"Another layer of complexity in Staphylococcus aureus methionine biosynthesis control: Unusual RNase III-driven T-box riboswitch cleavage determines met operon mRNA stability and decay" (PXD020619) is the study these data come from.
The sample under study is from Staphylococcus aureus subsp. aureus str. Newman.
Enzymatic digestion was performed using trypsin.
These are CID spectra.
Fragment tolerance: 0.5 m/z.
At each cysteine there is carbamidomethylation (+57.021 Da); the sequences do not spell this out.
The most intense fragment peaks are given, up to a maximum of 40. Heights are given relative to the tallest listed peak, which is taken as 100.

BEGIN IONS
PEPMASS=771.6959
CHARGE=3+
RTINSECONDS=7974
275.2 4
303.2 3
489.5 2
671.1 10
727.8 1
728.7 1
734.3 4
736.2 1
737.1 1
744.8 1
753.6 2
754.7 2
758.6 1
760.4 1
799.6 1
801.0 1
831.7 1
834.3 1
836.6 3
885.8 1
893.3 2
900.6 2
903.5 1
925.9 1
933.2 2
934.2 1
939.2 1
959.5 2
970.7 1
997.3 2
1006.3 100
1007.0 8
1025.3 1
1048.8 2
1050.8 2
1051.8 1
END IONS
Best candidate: [+26.0157]-LYPELPHSDYICFYPMNK
Estimated confidence: 40%
Observed mass: 2312.066 Da
Labelled peaks:
m/z 275.2: a2
m/z 303.2: b2
m/z 671.1: y16 3+
m/z 836.6: y13 2+
m/z 997.3: y16-H2O 2+
m/z 1006.3: y16 2+